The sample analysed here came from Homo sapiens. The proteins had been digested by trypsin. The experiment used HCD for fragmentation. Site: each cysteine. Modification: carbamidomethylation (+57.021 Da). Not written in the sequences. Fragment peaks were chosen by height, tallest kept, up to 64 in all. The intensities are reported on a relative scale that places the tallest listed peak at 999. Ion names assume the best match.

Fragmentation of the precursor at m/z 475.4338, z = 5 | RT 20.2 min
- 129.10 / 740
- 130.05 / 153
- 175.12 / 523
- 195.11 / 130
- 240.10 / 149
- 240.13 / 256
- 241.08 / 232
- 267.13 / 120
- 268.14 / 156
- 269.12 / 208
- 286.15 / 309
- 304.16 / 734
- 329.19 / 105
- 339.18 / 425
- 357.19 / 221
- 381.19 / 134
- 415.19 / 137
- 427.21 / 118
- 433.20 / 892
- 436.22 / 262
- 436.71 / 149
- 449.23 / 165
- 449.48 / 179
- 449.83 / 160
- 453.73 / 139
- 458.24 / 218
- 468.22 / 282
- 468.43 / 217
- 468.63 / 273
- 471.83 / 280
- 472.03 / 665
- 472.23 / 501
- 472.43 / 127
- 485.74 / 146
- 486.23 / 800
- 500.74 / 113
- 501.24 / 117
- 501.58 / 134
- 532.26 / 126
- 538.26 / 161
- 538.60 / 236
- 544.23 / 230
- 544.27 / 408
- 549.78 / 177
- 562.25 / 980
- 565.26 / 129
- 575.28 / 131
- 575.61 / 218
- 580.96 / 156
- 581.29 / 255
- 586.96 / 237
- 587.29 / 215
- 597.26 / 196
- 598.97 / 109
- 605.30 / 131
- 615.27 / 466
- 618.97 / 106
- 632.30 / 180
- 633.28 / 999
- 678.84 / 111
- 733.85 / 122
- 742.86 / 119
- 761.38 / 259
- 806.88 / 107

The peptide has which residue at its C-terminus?
R, that is, arginine.

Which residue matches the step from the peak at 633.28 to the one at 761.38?
Gap 128.10: lysine (K), residue mass 128.09.

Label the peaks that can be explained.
[(175.12, "y1"), (304.16, "y2"), (433.20, "y3"), (562.25, "y4"), (633.28, "y5"), (761.38, "y6"), (381.19, "y6 2+"), (544.27, "y13 3+"), (586.96, "y14 3+"), (286.15, "b2"), (357.19, "b3"), (486.23, "b4"), (615.27, "b5"), (485.74, "b8 2+"), (549.78, "b9 2+"), (742.86, "b12 2+"), (806.88, "b13 2+"), (538.26, "b13 3+"), (580.96, "b14 3+"), (415.19, "y3-H2O"), (544.23, "y4-H2O"), (436.22, "y7-H2O 2+"), (436.71, "y7-NH3 2+"), (500.74, "y8-H2O 2+"), (565.26, "y9-NH3 2+"), (268.14, "b2-H2O"), (269.12, "b2-NH3"), (339.18, "b3-H2O"), (468.22, "b4-H2O"), (597.26, "b5-H2O"), (605.30, "b10-H2O 2+"), (733.85, "b12-H2O 2+"), (329.19, "a3"), (458.24, "a4"), (471.83, "p-H2O 5+"), (472.03, "p-NH3 5+"), (472.23, "p-NH3 5+ isotope"), (472.43, "p-NH3 5+ 2nd isotope"), (501.24, "y8-H2O 2+ isotope"), (538.60, "b13 3+ isotope"), (581.29, "b14 3+ isotope")]

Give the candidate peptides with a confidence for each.
ERAEEQARKEQEQKAEEER, 99%

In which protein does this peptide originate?
Spliceosome-associated protein CWC15 homolog (CWC15, Q9P013), residues 139 to 157.

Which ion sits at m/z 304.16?
The peak at m/z 304.16 is assigned to y2, which represents the last 2 residues (ER), charge 1+.

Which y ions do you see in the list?
y1, y2, y3, y4, y5, y6, y13 and y14.